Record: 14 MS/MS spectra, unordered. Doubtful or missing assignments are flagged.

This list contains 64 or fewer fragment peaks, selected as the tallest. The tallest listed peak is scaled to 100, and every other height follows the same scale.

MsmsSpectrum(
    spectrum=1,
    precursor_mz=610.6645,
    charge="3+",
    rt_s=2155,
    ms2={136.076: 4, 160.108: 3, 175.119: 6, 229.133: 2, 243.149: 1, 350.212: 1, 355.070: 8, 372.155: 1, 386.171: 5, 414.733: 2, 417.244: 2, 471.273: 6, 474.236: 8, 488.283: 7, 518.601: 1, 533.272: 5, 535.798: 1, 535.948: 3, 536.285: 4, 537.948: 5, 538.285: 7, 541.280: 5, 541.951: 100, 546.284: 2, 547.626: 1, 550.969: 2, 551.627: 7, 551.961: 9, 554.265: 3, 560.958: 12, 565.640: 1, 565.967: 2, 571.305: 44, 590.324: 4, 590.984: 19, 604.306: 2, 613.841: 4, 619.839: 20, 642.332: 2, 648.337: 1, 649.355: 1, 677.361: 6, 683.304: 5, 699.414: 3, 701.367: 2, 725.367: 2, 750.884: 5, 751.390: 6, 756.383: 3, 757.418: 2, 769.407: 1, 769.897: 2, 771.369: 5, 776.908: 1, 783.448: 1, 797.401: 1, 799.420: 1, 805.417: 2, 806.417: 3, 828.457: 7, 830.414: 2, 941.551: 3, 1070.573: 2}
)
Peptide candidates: no reliable match
Observed mass: 1828.972 Da

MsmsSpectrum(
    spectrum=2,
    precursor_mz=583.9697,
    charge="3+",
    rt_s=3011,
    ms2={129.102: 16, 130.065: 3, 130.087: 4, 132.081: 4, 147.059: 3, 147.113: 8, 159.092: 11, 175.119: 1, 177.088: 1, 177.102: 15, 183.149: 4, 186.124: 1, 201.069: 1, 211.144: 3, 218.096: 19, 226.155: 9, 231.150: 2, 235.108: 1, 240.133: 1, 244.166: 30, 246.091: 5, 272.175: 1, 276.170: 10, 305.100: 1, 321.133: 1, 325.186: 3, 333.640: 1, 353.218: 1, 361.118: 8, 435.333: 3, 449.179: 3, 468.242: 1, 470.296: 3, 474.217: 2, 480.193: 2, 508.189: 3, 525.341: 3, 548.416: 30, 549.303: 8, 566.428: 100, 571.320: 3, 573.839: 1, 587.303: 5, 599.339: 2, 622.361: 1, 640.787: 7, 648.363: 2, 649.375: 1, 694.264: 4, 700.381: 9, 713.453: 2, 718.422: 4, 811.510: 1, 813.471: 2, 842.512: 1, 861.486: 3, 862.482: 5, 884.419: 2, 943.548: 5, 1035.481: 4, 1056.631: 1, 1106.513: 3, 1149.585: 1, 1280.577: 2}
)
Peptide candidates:
* [Carbamyl]-MADFWLTEKDLIPK (85%)
* something unlisted (15%)
Monoisotopic mass: 1748.8807 Da; Observed mass: 1748.887 Da
Marked peaks:
m/z 129.10: y1-H2O
m/z 130.09: y1-NH3
m/z 147.06: a1
m/z 147.11: y1
m/z 159.09: W immonium
m/z 218.10: a2
m/z 226.16: y2-H2O
m/z 244.17: y2
m/z 246.09: b2
m/z 361.12: b3
m/z 470.30: internal KDLI
m/z 474.22: internal TEKD
m/z 480.19: a4
m/z 508.19: b4
m/z 640.79: b10++
m/z 694.26: b5
m/z 713.45: y6
m/z 943.55: y8
m/z 1056.63: y9
m/z 1280.58: b10

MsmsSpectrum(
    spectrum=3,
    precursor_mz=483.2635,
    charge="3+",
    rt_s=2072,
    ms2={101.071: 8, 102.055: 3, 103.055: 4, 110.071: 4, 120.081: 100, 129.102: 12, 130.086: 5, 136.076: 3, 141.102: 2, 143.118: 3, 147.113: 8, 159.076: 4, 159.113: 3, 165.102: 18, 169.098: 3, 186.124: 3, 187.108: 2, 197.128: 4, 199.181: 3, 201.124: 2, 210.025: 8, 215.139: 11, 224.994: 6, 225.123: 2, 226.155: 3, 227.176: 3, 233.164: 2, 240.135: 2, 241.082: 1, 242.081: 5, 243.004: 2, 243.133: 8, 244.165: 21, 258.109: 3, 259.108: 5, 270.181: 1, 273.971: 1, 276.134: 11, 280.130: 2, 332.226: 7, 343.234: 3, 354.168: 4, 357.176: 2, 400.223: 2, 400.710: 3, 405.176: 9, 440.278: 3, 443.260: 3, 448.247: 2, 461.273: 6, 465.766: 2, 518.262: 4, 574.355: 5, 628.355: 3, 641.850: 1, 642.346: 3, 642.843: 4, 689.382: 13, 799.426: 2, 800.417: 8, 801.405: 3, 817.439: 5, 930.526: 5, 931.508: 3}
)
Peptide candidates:
* FQELLQDLEK[Carbamidomethyl]K (75%)
* something unlisted (25%)
Observed mass: 1446.769 Da
Marked peaks:
m/z 101.07: Q immonium
m/z 102.06: E immonium
m/z 120.08: F immonium
m/z 129.10: y1-H2O
m/z 130.09: y1-NH3
m/z 147.11: y1
m/z 199.18: internal LL-CO
m/z 215.14: internal EL-CO
m/z 225.12: internal EL-H2O
m/z 227.18: internal LL
m/z 243.13: internal EL
m/z 258.11: internal QE
m/z 259.11: b2-NH3
m/z 276.13: b2
m/z 332.23: y2
m/z 357.18: internal LQD
m/z 400.22: y6-H2O++
m/z 400.71: y6-NH3++
m/z 405.18: b3
m/z 443.26: y3-H2O
m/z 461.27: y3
m/z 465.77: y7++
m/z 518.26: b4
m/z 574.36: y4
m/z 641.85: y10-H2O++
m/z 689.38: y5
m/z 799.43: y6-H2O
m/z 800.42: y6-NH3
m/z 817.44: y6
m/z 930.53: y7

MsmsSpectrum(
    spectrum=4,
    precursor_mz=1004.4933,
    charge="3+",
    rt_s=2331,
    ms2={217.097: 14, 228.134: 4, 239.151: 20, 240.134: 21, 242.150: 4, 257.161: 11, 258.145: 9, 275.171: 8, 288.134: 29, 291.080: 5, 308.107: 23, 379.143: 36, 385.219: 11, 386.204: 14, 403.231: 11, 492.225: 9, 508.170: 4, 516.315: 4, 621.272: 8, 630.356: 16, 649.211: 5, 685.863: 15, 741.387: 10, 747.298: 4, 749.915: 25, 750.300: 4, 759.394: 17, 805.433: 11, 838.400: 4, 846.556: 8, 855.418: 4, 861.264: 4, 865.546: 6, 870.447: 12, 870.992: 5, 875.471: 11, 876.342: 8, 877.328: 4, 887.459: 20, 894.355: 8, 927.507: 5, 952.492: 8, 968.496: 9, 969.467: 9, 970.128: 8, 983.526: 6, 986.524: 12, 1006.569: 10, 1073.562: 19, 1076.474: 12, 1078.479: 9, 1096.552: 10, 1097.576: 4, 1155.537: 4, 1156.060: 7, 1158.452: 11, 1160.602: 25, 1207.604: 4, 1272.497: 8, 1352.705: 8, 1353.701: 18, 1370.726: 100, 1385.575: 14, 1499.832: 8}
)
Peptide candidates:
* FC[Carbamidomethyl]ALEEKC[Trioxidation]ENIQKPLSSVQENIQQK (85%)
* something unlisted (15%)
Monoisotopic mass: 3010.4376 Da; Observed mass: 3010.458 Da
Marked peaks:
m/z 228.13: internal NI
m/z 242.15: internal IQ
m/z 257.16: y2-H2O
m/z 258.15: y2-NH3
m/z 275.17: y2
m/z 308.11: b2
m/z 379.14: b3
m/z 385.22: y3-H2O
m/z 386.20: y3-NH3
m/z 403.23: y3
m/z 492.23: b4
m/z 508.17: internal C[Trioxidation]ENI
m/z 516.32: y4
m/z 621.27: b5
m/z 630.36: y5
m/z 685.86: y12++
m/z 741.39: y6-H2O
m/z 749.92: y13++
m/z 750.30: b6
m/z 759.39: y6
m/z 805.43: y14-NH3++
m/z 870.45: y7-NH3
m/z 887.46: y7
m/z 927.51: y16++
m/z 983.53: y17-NH3++
m/z 986.52: y8
m/z 1073.56: y9
m/z 1158.45: b9
m/z 1160.60: y10
m/z 1272.50: b10
m/z 1352.71: y12-H2O
m/z 1353.70: y12-NH3
m/z 1370.73: y12
m/z 1385.58: b11

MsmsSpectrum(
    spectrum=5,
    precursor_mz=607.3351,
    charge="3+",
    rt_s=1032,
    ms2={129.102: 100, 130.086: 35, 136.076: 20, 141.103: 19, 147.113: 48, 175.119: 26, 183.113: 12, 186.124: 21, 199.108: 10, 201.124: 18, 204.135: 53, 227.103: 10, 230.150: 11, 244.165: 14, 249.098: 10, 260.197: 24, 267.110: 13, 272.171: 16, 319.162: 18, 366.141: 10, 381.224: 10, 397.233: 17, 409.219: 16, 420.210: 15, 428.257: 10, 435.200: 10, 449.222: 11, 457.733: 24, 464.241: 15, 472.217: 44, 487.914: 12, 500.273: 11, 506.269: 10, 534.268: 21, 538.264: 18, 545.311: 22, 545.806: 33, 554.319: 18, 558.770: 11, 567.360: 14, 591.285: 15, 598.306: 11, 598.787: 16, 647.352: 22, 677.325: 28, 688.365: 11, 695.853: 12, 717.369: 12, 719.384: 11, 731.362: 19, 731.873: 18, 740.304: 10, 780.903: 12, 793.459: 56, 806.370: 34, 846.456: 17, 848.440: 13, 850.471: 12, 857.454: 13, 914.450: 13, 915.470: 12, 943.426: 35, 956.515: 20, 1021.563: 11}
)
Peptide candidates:
* KAEVEGK[Carbamidomethyl]DLPEHAVLK (45%)
* KAEVE[Carbamidomethyl]GKDLPEHAVLK (20%)
* KAE[Carbamidomethyl]VEGKDLPEHAVLK (5%)
* something unlisted (30%)
The site of the modification is ambiguous.
Observed mass: 1818.983 Da
Marked peaks for the first candidate:
m/z 129.10: y1-H2O
m/z 130.09: y1-NH3
m/z 147.11: y1
m/z 183.11: b2-NH3
m/z 260.20: y2
m/z 397.23: y7++
m/z 428.26: b4
m/z 435.20: internal PEHA
m/z 449.22: b8-NH3++
m/z 457.73: b8++
m/z 534.27: internal PEHAV
m/z 567.36: y5
m/z 647.35: internal PEHAVL
m/z 688.37: y12-NH3++
m/z 695.85: b12++
m/z 731.36: b13++
m/z 780.90: b14++
m/z 793.46: y7
m/z 846.46: y15++
m/z 914.45: b8
m/z 1021.56: y9

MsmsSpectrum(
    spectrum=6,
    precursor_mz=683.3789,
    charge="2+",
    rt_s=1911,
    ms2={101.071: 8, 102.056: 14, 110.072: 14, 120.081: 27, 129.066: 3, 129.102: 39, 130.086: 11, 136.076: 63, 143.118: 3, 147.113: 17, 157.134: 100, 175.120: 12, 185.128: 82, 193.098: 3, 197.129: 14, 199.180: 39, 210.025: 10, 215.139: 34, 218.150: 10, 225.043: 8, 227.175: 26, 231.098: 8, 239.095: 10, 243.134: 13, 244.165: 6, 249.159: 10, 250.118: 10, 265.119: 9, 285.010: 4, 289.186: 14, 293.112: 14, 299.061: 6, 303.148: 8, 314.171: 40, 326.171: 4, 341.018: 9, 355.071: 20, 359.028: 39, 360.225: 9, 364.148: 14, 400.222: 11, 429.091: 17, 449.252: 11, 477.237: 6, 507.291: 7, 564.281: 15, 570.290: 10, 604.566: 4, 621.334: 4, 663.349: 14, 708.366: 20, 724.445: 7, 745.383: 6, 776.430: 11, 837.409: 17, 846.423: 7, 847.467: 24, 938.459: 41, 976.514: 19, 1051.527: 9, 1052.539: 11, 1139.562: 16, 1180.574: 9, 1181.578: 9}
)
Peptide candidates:
* LLYEALVDC[Carbamidomethyl]K[Methyl]K (85%)
* LLYEALVD[Methyl]C[Carbamidomethyl]KK (5%)
The site of the modification is ambiguous.
Monoisotopic mass: 1364.7374 Da; Observed mass: 1364.743 Da
Marked peaks for the first candidate:
m/z 102.06: E immonium
m/z 129.10: y1-H2O
m/z 130.09: y1-NH3
m/z 136.08: Y immonium
m/z 147.11: y1
m/z 199.18: a2
m/z 227.18: b2
m/z 314.17: internal EAL
m/z 364.15: internal YEA
m/z 449.25: y3
m/z 477.24: internal LYEA
m/z 564.28: y4
m/z 570.29: y9++
m/z 663.35: y5
m/z 776.43: y6
m/z 847.47: y7
m/z 976.51: y8
m/z 1139.56: y9

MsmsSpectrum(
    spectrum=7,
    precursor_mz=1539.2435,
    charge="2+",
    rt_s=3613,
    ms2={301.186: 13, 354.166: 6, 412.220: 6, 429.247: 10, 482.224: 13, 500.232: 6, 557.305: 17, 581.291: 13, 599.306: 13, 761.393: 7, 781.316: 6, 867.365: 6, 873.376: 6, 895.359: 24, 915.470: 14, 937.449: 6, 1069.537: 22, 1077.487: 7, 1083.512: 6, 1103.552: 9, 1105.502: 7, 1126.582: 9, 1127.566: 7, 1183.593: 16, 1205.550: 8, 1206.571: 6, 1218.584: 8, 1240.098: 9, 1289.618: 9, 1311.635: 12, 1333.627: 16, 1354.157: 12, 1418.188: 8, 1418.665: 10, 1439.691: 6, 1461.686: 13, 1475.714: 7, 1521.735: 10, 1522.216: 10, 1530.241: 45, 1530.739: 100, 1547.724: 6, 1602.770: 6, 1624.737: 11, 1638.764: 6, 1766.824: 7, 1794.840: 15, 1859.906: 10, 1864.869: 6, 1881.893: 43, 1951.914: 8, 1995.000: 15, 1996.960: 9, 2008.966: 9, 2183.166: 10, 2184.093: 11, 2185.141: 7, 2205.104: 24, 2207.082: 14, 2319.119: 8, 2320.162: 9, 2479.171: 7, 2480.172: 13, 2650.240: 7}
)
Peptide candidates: unassigned
Observed mass: 3076.472 Da

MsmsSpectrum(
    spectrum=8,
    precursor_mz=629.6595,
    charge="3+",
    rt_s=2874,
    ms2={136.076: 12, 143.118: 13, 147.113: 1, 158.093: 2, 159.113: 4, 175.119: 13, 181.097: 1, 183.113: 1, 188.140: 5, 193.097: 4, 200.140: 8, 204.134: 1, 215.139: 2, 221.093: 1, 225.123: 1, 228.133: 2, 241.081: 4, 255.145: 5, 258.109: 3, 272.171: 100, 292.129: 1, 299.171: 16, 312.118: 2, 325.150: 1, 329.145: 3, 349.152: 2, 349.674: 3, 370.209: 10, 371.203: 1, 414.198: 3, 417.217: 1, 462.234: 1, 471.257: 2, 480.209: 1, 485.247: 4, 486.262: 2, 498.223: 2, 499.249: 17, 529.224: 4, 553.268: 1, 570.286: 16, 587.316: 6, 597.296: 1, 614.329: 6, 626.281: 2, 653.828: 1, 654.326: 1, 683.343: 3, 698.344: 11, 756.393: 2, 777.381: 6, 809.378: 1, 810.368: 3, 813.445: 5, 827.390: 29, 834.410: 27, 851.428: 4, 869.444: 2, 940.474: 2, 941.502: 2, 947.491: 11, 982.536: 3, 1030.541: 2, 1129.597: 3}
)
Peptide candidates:
* [Carbamidomethyl]-LQAEAQELLGYQVDPR (75%)
* something unlisted (25%)
Observed mass: 1885.957 Da
Marked peaks:
m/z 136.08: Y immonium
m/z 143.12: a1
m/z 158.09: y1-NH3
m/z 175.12: y1
m/z 193.10: internal GY-CO
m/z 200.14: internal QV-CO
m/z 221.09: internal GY
m/z 228.13: internal QV
m/z 255.15: y2-NH3
m/z 258.11: internal QE
m/z 272.17: y2
m/z 292.13: internal YQ
m/z 299.17: b2
m/z 329.15: internal QAE
m/z 349.15: internal GYQ
m/z 370.21: b3
m/z 462.23: internal LGYQ
m/z 471.26: a4
m/z 486.26: y4
m/z 499.25: b4
m/z 553.27: b5-NH3
m/z 570.29: b5
m/z 597.30: y5-NH3
m/z 614.33: y5
m/z 698.34: b6
m/z 777.38: y6
m/z 809.38: b7-H2O
m/z 810.37: b7-NH3
m/z 827.39: b7
m/z 834.41: y7
m/z 940.47: b8
m/z 947.49: y8

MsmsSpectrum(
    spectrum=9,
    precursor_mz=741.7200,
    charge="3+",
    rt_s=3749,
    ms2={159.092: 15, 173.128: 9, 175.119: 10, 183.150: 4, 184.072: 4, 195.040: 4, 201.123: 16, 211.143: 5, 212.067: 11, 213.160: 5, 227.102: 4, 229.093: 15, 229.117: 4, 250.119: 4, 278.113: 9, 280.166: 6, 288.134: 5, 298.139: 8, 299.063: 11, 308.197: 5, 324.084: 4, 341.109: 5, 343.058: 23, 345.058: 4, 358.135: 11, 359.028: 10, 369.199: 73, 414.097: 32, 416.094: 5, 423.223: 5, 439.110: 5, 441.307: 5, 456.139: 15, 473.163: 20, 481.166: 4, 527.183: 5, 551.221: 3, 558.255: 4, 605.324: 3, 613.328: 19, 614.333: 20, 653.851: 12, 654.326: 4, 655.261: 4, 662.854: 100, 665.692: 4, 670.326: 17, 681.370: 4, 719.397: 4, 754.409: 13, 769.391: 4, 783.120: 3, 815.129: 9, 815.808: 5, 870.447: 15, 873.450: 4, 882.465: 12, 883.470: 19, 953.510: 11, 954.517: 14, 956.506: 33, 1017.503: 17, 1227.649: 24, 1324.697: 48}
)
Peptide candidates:
* NNEDISIIPPLFTVSVDH[Carbamidomethyl]R (75%)
* something unlisted (25%)
Observed mass: 2222.138 Da
Marked peaks:
m/z 173.13: internal IS-CO
m/z 175.12: y1
m/z 183.15: internal IP-CO
m/z 201.12: internal IS
m/z 211.14: internal IP
m/z 212.07: b2-NH3
m/z 229.09: b2
m/z 229.12: internal DI
m/z 308.20: internal IPP
m/z 341.11: b3-NH3
m/z 358.14: b3
m/z 369.20: y2
m/z 456.14: b4-NH3
m/z 473.16: b4
m/z 605.32: y10-H2O++
m/z 614.33: y10++
m/z 653.85: y11-H2O++
m/z 662.85: y11++
m/z 665.69: y17+++
m/z 670.33: y5
m/z 719.40: y12++
m/z 769.39: y6
m/z 870.45: y7
m/z 1017.50: y8
m/z 1227.65: y10
m/z 1324.70: y11

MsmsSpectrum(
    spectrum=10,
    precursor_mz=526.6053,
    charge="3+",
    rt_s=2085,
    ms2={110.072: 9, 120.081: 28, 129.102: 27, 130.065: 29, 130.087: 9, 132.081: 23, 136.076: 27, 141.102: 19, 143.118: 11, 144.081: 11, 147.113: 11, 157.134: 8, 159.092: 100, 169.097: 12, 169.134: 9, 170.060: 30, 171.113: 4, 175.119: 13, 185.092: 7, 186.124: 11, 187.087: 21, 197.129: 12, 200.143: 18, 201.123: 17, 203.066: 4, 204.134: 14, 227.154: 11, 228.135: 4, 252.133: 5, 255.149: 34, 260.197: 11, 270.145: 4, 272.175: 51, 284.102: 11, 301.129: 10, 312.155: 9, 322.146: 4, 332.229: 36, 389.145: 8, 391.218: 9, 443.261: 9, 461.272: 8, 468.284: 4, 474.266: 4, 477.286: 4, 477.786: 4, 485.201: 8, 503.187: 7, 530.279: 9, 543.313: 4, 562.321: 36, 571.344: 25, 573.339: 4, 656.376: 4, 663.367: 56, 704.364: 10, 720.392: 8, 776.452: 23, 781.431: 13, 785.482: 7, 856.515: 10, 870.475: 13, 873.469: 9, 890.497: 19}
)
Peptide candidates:
* WISDWNLTTEK[Carbamidomethyl]K (70%)
* something unlisted (30%)
Observed mass: 1576.794 Da
Marked peaks:
m/z 129.10: y1-H2O
m/z 130.09: y1-NH3
m/z 147.11: y1
m/z 159.09: W immonium
m/z 272.18: a2
m/z 332.23: y2
m/z 389.15: internal SDW
m/z 443.26: y3-H2O
m/z 461.27: y3
m/z 503.19: internal SDWN
m/z 530.28: y8-NH3++
m/z 562.32: y4
m/z 663.37: y5
m/z 776.45: y6
m/z 873.47: y7-NH3
m/z 890.50: y7

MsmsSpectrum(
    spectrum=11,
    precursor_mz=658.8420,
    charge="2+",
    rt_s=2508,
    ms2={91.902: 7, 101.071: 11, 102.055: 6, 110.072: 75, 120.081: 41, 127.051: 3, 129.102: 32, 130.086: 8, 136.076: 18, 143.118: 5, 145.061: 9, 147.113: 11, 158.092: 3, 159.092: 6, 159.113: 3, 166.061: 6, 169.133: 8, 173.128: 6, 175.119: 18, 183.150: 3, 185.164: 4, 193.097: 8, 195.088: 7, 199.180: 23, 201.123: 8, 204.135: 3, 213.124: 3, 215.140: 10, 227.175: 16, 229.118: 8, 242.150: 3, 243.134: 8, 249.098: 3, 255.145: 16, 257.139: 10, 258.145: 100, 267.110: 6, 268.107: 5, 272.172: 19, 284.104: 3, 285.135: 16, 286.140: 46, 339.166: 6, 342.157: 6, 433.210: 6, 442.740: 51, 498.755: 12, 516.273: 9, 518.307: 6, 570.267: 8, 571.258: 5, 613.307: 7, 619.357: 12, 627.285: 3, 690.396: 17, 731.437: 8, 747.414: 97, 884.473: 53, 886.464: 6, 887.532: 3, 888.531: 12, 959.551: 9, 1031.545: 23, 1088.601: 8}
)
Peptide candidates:
* [Carbamidomethyl]-DLFHGATFVPR (60%)
* D[Carbamidomethyl]LFHGATFVPR (10%)
* something unlisted (30%)
The site of the modification is ambiguous.
Observed mass: 1315.669 Da
Marked peaks for the first candidate:
m/z 110.07: H immonium
m/z 120.08: F immonium
m/z 145.06: a1
m/z 158.09: y1-NH3
m/z 175.12: y1
m/z 195.09: internal HG
m/z 255.15: y2-NH3
m/z 257.14: internal FH-CO
m/z 258.15: a2
m/z 272.17: y2
m/z 285.14: internal FH
m/z 286.14: b2
m/z 342.16: internal FHG
m/z 433.21: b3
m/z 442.74: y8++
m/z 516.27: y9++
m/z 518.31: y4
m/z 570.27: b4
m/z 619.36: y5
m/z 627.29: b5
m/z 690.40: y6
m/z 747.41: y7
m/z 884.47: y8
m/z 1031.55: y9

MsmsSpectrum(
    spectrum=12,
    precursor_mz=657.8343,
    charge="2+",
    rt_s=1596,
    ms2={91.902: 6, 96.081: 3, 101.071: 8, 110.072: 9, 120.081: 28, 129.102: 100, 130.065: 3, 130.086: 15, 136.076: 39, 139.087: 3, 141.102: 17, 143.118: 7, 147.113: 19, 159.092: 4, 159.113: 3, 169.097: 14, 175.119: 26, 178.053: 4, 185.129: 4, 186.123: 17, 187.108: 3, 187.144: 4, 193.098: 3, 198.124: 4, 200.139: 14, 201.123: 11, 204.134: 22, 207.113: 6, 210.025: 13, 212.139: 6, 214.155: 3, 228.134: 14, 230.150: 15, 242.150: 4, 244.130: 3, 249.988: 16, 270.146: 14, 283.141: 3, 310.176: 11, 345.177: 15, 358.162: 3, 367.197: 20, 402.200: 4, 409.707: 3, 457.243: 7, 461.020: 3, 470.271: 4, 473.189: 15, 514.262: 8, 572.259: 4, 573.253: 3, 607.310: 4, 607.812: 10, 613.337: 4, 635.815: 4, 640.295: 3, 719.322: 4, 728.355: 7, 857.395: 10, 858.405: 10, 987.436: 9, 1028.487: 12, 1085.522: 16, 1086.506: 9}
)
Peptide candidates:
* TKDIED[Carbamidomethyl]VFYK (35%)
* TKDIEDVFYK[Carbamidomethyl] (15%)
* something unlisted (50%)
The site of the modification is ambiguous.
Observed mass: 1313.654 Da
Marked peaks for the first candidate:
m/z 120.08: F immonium
m/z 129.10: y1-H2O
m/z 130.09: y1-NH3
m/z 136.08: Y immonium
m/z 147.11: y1
m/z 212.14: b2-H2O
m/z 230.15: b2
m/z 310.18: y2
m/z 345.18: b3
m/z 358.16: internal DIE
m/z 457.24: y3
m/z 607.31: y9++
m/z 728.36: y5
m/z 857.40: y6
m/z 858.41: y6 isotope
m/z 1085.52: y8

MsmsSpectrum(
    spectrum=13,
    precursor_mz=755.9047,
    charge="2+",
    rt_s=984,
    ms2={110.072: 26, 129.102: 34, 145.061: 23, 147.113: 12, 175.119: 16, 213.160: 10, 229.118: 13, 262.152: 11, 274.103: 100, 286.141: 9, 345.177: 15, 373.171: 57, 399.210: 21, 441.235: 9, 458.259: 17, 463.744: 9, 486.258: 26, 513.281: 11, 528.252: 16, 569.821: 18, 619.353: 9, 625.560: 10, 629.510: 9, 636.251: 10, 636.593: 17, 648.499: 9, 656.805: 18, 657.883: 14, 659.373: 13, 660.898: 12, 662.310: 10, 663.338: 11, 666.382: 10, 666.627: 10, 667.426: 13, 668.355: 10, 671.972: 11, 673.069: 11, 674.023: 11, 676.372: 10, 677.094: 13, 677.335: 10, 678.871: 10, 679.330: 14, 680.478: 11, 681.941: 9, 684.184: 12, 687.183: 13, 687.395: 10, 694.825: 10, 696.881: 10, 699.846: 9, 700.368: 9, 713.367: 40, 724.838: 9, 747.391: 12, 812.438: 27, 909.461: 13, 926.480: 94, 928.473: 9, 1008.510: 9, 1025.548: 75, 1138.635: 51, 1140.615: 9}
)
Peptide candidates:
* SGEVLVNVK[Carbamidomethyl]EHSR (75%)
* something unlisted (25%)
Observed mass: 1509.795 Da
Marked peaks:
m/z 110.07: H immonium
m/z 145.06: b2
m/z 175.12: y1
m/z 213.16: internal VL
m/z 229.12: internal EV
m/z 262.15: y2
m/z 274.10: b3
m/z 286.14: internal GEV
m/z 345.18: a4
m/z 373.17: b4
m/z 399.21: y3
m/z 458.26: a5
m/z 463.74: y7++
m/z 486.26: b5
m/z 513.28: y8++
m/z 528.25: y4
m/z 569.82: y9++
m/z 619.35: y10++
m/z 713.37: y5
m/z 747.39: p-NH3++
m/z 812.44: y6
m/z 909.46: y7-NH3
m/z 926.48: y7
m/z 1025.55: y8
m/z 1138.64: y9

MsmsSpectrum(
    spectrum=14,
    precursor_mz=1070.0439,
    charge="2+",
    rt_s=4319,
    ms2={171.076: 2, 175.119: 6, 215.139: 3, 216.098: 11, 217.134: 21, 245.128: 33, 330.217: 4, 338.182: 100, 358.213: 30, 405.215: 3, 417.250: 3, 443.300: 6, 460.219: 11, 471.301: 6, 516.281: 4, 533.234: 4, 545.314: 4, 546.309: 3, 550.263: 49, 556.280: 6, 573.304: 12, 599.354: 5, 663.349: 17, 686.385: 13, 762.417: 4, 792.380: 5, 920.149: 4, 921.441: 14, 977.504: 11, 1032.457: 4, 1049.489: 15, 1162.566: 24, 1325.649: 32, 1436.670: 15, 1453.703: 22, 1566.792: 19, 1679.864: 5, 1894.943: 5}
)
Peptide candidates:
* [Carbamidomethyl]-ASPFLLQYIQEEIPDYR (65%)
* something unlisted (35%)
Observed mass: 2138.073 Da
Marked peaks:
m/z 175.12: y1
m/z 216.10: b2
m/z 217.13: internal PF-CO
m/z 245.13: internal PF
m/z 338.18: y2
m/z 358.21: internal PFL
m/z 405.22: internal LQY
m/z 460.22: b4
m/z 533.23: y4-NH3
m/z 550.26: y4
m/z 573.30: b5
m/z 599.35: internal PFLLQ
m/z 663.35: y5
m/z 686.39: b6
m/z 762.42: internal PFLLQY
m/z 792.38: y6
m/z 921.44: y7
m/z 977.50: b8
m/z 1032.46: y8-NH3
m/z 1049.49: y8
m/z 1162.57: y9
m/z 1325.65: y10
m/z 1436.67: y11-NH3
m/z 1453.70: y11
m/z 1566.79: y12
m/z 1679.86: y13

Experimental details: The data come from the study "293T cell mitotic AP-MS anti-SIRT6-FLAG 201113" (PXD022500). Species of origin: Homo sapiens. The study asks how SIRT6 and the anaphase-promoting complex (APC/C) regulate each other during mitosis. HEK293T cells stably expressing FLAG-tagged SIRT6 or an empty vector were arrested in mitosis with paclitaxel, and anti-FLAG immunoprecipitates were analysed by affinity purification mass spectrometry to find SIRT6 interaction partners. The sample: strain: HEK293T; material: cells; treatment: paclitaxel (mitotic arrest); time: mitosis; medium: DMEM with 10% fetal bovine serum; extract: anti-FLAG immunoprecipitation, in-gel digest. Protein digestion was performed with trypsin. Setup: Q Exactive HF, HCD.